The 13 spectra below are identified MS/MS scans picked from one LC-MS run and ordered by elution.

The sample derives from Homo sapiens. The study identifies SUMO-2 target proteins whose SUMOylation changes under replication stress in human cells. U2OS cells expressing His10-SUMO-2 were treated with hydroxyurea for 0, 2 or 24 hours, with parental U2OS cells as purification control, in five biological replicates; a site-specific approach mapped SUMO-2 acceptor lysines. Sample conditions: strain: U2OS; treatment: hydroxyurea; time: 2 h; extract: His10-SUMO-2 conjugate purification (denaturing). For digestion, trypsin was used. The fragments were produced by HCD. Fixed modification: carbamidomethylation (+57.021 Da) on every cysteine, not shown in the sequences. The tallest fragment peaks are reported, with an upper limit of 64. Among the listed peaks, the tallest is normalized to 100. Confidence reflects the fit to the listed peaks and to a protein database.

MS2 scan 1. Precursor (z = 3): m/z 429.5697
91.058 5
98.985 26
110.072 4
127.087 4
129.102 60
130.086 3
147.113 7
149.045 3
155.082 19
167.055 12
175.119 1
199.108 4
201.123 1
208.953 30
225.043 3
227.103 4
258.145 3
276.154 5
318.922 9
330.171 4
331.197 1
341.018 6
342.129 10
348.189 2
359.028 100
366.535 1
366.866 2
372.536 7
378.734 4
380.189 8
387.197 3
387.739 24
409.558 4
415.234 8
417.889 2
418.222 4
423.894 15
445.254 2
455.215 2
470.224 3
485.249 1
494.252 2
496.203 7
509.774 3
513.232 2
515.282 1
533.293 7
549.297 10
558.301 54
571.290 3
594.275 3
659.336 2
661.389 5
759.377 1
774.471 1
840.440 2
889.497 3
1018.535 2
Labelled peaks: y1 at 147.113, y2 at 276.154, y4 at 533.293, y5 at 661.389, y5 2+ at 331.197, y6 at 774.471, y6 2+ at 387.739, y7 at 889.497, y7 2+ at 445.254, y8 at 1018.535, y8 2+ at 509.774, y9 2+ at 558.301, y9 3+ at 372.536, b4 at 513.232, y1-H2O at 129.102, y1-NH3 at 130.086, y2-H2O at 258.145, y4-H2O at 515.282, y6-H2O 2+ at 378.734, y9-H2O 2+ at 549.297, b3-H2O at 380.189, b4-NH3 at 496.203, p-NH3 3+ at 423.894, int. PED at 342.129, int. PEDI at 455.215
ID: (+43.01)-KPEDIKKEEK - secure

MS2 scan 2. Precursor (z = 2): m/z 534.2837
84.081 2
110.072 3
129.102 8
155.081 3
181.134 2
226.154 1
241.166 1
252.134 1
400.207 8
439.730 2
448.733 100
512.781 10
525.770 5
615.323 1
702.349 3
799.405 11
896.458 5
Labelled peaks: y6 at 615.323, y7 at 702.349, y8 at 799.405, y8 2+ at 400.207, y9 at 896.458, y9 2+ at 448.733, y9-H2O 2+ at 439.730, b2-NH3 at 252.134, a2 at 241.166, p-NH3 2+ at 525.770, imm(K-NH3) at 84.081
ID: (+43.01)-KPPSGSQAPR - probable

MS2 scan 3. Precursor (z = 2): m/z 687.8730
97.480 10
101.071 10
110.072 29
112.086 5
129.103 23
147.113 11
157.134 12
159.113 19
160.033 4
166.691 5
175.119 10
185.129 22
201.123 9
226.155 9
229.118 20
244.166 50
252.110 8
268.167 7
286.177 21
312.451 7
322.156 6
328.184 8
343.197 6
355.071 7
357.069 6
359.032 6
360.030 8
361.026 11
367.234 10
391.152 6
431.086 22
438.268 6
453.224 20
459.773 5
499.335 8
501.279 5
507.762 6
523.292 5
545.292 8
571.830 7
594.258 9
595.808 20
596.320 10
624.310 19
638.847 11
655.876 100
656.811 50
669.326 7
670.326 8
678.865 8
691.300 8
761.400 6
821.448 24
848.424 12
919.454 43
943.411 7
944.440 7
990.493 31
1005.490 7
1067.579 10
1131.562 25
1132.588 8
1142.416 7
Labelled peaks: y1 at 147.113, y2 at 244.166, y4 at 499.335, y7 at 848.424, y8 at 919.454, y9 at 990.493, y10 2+ at 545.292, y11 2+ at 595.808, b2 at 185.129, b3 at 286.177, b8 at 761.400, b11 at 1131.562, y1-H2O at 129.103, y2-H2O at 226.155, b3-H2O at 268.167, b4-H2O at 367.234, b5-H2O at 438.268, b10-H2O 2+ at 507.762, b11-CH4SO at 1067.579, a2 at 157.134, p-CH4SO 2+ at 655.876, p-H2O 2+ at 678.865, int. ATVA at 343.197, imm(R-NH3) at 112.086
ID: LATVAASM(+15.99)DRVPK - secure

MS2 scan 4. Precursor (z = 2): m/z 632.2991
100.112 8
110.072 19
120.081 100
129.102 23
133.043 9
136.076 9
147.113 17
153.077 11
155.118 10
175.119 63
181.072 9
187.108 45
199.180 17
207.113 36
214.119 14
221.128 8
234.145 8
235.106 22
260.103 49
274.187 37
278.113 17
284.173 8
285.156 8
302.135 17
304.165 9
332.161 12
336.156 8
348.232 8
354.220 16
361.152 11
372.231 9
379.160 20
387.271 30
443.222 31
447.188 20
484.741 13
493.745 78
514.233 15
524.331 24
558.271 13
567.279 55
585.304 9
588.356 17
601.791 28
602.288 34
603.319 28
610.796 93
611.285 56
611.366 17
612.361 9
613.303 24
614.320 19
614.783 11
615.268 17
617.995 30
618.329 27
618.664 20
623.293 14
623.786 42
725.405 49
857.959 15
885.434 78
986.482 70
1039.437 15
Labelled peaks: y1 at 175.119, y2 at 274.187, y3 at 387.271, y4 at 524.331, y5 at 611.366, y6 at 725.405, y7 at 885.434, y7 2+ at 443.222, y8 at 986.482, y8 2+ at 493.745, y9 2+ at 567.279, b2 at 278.113, b3 at 379.160, y8-H2O 2+ at 484.741, y9-H2O 2+ at 558.271, b2-H2O at 260.103, b3-H2O at 361.152, p-H2O 2+ at 623.293, p-NH3 2+ at 623.786, imm(H) at 110.072, imm(F) at 120.081, imm(C(cam)) at 133.043
ID: (+43.01)-SFTCNSHLVR - secure

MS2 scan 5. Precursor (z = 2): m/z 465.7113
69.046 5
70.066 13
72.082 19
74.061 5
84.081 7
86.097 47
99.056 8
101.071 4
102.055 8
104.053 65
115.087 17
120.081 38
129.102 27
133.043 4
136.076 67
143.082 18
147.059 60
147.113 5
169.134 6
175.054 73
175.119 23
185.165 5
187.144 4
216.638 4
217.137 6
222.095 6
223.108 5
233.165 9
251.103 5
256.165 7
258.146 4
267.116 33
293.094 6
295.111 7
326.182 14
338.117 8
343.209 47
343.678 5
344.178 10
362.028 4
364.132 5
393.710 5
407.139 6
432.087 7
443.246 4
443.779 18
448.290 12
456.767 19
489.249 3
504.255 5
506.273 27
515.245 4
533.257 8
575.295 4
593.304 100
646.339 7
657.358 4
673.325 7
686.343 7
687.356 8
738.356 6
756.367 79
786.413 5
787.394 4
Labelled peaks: y1 at 175.119, y3 at 343.209, y4 at 506.273, y5 at 593.304, y6 at 756.367, b1 at 175.054, b2 at 338.117, y3-NH3 at 326.182, y4-NH3 at 489.249, y5-H2O at 575.295, y6-H2O at 738.356, b3-H2O at 407.139, a1 at 147.059, int. YS-CO at 223.108, int. YS at 251.103, imm(P) at 70.066, imm(M) at 104.053, imm(Y) at 136.076
ID: (+43.01)-MYSYPAR - secure

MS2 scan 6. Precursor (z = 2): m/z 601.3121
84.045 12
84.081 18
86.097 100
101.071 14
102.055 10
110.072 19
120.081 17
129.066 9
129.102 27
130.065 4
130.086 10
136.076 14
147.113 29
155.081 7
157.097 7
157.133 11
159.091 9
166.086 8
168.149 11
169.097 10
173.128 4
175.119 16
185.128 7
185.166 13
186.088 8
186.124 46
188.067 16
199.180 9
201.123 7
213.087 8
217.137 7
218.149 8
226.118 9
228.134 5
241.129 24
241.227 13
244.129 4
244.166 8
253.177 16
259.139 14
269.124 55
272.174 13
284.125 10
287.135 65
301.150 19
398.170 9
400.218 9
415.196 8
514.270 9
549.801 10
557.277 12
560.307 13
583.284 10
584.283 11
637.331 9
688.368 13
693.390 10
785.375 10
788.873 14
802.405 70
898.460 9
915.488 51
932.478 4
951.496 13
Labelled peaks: y1 at 147.113, y2 at 218.149, y5 at 560.307, y6 at 688.368, y7 at 802.405, y8 at 915.488, b2 at 188.067, b3 at 287.135, b4 at 400.218, b5 at 514.270, y1-H2O at 129.102, y1-NH3 at 130.086, y2-NH3 at 201.123, y7-NH3 at 785.375, y8-NH3 at 898.460, b3-H2O at 269.124, a3 at 259.139, int. LA-CO at 157.133, int. LA at 185.128, int. IN at 228.134, imm(Q-NH3) at 84.045, imm(K-NH3) at 84.081, imm(L/I) at 86.097, imm(Q) at 101.071
ID: (+43.01)-GSVINQNDLAK - secure

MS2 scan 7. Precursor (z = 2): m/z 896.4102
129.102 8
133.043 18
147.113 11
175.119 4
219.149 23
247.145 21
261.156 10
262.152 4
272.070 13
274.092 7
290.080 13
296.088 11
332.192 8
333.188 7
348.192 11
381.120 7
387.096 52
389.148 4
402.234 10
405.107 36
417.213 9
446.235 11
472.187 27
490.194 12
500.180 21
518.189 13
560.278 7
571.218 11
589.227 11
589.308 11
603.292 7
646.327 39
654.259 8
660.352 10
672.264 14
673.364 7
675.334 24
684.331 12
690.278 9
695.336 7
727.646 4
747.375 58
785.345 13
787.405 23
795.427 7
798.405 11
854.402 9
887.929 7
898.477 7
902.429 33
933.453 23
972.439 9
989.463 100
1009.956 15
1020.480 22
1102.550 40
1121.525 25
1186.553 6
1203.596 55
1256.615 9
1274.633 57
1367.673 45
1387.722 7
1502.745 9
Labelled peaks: y1 at 147.113, y2 at 261.156, y3 at 332.192, y4 at 446.235, y5 at 560.278, y6 at 673.364, y7 at 787.405, y8 at 902.429, y9 at 989.463, y10 at 1102.550, y11 at 1203.596, y12 at 1274.633, y13 at 1387.722, y14 at 1502.745, b2 at 290.080, b3 at 405.107, b4 at 518.189, b5 at 589.227, b6 at 690.278, y1-H2O at 129.102, y9-NH3 at 972.439, y12-H2O at 1256.615, b2-H2O at 272.070, b3-H2O at 387.096, b4-H2O at 500.180, b5-H2O at 571.218, b6-H2O at 672.264, b7-H2O at 785.345, a4 at 490.194, int. CDI at 389.148, imm(C(cam)) at 133.043
ID: ECDIATLSN(+0.98)NLNNANK - probable or ECDIATLSNN(+0.98)LNNANK - outside chance

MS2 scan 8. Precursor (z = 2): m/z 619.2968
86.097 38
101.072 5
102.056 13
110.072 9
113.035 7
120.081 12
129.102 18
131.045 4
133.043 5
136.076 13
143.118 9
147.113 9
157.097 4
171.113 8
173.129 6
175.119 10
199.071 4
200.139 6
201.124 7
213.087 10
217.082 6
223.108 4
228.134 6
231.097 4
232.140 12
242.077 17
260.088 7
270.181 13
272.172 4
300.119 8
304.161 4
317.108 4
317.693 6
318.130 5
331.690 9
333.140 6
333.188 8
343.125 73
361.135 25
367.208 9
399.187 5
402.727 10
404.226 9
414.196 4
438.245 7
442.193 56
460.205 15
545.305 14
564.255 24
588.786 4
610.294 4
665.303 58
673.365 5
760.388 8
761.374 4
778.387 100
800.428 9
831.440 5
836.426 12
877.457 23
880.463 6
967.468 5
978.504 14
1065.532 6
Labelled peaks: y1 at 175.119, y2 at 232.140, y3 at 333.188, y4 at 404.226, y5 at 564.255, y6 at 665.303, y7 at 778.387, y8 at 877.457, y9 at 978.504, b1 at 131.045, b2 at 260.088, b3 at 361.135, b4 at 460.205, b2-H2O at 242.077, b3-H2O at 343.125, b4-H2O at 442.193, a3 at 333.140, p-H2O 2+ at 610.294, int. TV-CO at 173.129, int. TV at 201.124, int. ET-H2O at 213.087, int. ET at 231.097, imm(L/I) at 86.097, imm(E) at 102.056, imm(C(cam)) at 133.043
ID: (+43.01)-SETVLTCATGR - secure

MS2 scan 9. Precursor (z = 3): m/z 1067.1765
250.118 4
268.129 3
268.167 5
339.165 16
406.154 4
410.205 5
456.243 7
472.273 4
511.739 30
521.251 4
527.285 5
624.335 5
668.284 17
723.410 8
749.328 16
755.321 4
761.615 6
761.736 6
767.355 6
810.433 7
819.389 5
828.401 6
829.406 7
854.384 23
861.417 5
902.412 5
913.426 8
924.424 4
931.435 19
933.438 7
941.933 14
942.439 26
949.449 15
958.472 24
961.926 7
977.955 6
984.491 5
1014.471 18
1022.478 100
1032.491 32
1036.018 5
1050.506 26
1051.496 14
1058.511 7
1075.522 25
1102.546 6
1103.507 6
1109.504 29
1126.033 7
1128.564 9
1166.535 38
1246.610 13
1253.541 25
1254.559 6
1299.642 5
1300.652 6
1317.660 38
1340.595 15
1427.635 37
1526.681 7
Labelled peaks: y4 at 521.251, y5 at 668.284, y6 at 767.355, y7 at 854.384, y9 at 1022.478, y9 2+ at 511.739, y10 at 1109.504, y11 at 1166.535, y12 at 1253.541, y13 at 1340.595, y14 at 1427.635, y15 at 1526.681, y19 2+ at 941.933, y22 2+ at 1075.522, y23 2+ at 1126.033, b8 at 749.328, b10 at 949.449, b11 at 1050.506, b13 at 1246.610, b14 at 1317.660, y9-CH4SO at 958.472, y19-NH3 2+ at 933.438, b10-H2O at 931.435, b11-H2O at 1032.491, b14-H2O at 1299.642, int. PVA at 268.167, int. PTSAV at 456.243, y19 2+ 13C at 942.439, b14-H2O 13C at 1300.652
ID: LSTTGSSDSITPVAPTSAVSSSGSPASVM(+15.99)TNMR - probable or LSTTGSSDSITPVAPTSAVSSSGSPASVMTNM(+15.99)R - outside chance

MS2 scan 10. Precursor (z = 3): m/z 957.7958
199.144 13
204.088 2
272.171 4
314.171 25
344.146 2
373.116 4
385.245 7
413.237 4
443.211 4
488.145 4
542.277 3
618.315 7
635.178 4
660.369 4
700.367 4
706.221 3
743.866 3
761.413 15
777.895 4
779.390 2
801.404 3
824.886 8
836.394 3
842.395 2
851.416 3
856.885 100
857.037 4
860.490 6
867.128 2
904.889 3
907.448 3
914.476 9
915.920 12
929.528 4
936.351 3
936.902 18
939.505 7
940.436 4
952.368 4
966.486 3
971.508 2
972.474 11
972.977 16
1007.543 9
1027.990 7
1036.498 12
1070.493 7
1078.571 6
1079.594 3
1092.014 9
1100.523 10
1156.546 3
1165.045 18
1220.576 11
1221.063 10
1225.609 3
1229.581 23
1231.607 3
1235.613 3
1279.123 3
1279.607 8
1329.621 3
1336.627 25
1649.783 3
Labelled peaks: y2 at 272.171, y8 at 966.486, y9 at 1079.594, y15 2+ at 851.416, y16 2+ at 915.920, y17 2+ at 972.474, y18 2+ at 1036.498, y19 2+ at 1100.523, y20 2+ at 1165.045, y21 2+ at 1229.581, y22 2+ at 1279.123, y23 2+ at 1336.627, b2 at 199.144, b3 at 314.171, b4 at 413.237, b5 at 542.277, y5-NH3 at 618.315, y14-H2O 2+ at 777.895, y15-H2O 2+ at 842.395, y18-NH3 2+ at 1027.990, y19-NH3 2+ at 1092.014, y20-NH3 2+ at 1156.546, y21-H2O 2+ at 1220.576, y21-NH3 2+ at 1221.063, a4 at 385.245, int. DVE at 344.146, int. VDVE at 443.211, y17 2+ 13C at 972.977
ID: VVDVEEQQLEESGPHDLTETSYLPR via the M+1 peak - probable

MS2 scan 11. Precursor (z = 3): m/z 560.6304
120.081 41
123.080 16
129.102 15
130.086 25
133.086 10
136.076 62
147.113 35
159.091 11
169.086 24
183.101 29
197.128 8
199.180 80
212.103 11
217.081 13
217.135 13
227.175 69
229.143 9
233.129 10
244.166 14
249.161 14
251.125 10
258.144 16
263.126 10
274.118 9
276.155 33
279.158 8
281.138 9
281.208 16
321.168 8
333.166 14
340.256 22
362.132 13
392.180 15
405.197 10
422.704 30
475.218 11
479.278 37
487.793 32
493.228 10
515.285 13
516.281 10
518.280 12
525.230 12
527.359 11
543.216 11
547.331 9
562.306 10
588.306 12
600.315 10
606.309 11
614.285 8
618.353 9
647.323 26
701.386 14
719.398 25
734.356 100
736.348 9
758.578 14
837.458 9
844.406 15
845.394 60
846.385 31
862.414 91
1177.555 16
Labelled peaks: y1 at 147.113, y2 at 276.155, y3 at 405.197, y4 at 518.280, y5 at 647.323, y6 at 734.356, y7 at 862.414, y10 at 1177.555, b2 at 227.175, b3 at 340.256, b5 at 618.353, b6 at 719.398, y1-H2O at 129.102, y1-NH3 at 130.086, y2-H2O at 258.144, y7-H2O at 844.406, y7-NH3 at 845.394, y7-H2O 2+ at 422.704, b6-H2O at 701.386, a2 at 199.180, int. DT at 217.081, int. LYD at 392.180, int. LYDT at 493.228, imm(Y) at 136.076
ID: LLLYDTVQSELEEK - secure

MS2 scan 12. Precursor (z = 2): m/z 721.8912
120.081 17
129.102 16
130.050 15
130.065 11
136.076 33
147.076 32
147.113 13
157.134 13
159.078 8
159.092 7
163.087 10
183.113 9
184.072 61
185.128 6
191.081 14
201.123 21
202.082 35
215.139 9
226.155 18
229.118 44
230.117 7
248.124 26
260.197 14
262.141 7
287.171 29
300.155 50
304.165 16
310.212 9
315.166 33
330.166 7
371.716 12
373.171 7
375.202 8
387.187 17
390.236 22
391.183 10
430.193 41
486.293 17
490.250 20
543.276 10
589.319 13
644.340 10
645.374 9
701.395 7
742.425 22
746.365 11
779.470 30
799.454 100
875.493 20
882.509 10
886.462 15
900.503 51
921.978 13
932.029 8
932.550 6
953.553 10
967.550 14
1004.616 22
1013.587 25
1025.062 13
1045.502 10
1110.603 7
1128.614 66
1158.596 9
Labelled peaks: y1 at 147.113, y2 at 262.141, y3 at 391.183, y4 at 490.250, y5 at 589.319, y7 at 799.454, y8 at 900.503, y9 at 1013.587, y10 at 1128.614, b2 at 202.082, b3 at 315.166, b4 at 430.193, b5 at 543.276, y1-H2O at 129.102, y3-H2O at 373.171, y10-H2O at 1110.603, b2-H2O at 184.072, a3 at 287.171, int. AI-CO at 157.134, int. AI at 185.128, int. ID-CO at 201.123, int. LT at 215.139, int. ID at 229.118, int. AID at 300.155, int. PIV at 310.212, int. DLT at 330.166
ID: (+43.01)-SAIDLTPIVVEDK - secure

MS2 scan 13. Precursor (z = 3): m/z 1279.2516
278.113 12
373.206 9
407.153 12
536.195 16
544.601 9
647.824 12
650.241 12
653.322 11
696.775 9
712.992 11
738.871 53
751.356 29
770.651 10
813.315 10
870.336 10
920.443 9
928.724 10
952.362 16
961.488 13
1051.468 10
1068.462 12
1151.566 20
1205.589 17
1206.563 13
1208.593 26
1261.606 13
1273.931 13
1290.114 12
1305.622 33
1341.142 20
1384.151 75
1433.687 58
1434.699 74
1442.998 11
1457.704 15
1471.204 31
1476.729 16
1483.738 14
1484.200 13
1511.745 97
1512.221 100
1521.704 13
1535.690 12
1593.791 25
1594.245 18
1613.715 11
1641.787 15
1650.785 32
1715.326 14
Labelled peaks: y12 at 1476.729, y12 2+ at 738.871, y15 2+ at 920.443, y21 2+ at 1208.593, y22 2+ at 1290.114, y24 2+ at 1384.151, y25 2+ at 1433.687, y27 2+ at 1511.745, b2 at 278.113, b3 at 407.153, b4 at 536.195, b5 at 650.241, b6 at 813.315, b7 at 870.336, b9 at 1068.462, y29-NH3 2+ at 1641.787, b8-NH3 at 952.362
ID: YNEENYGVVSTYDSSLSSYTVPLERDNSEEFLK via the M+1 peak - probable or YNEEN(+0.98)YGVVSTYDSSLSSYTVPLERDNSEEFLK - outside chance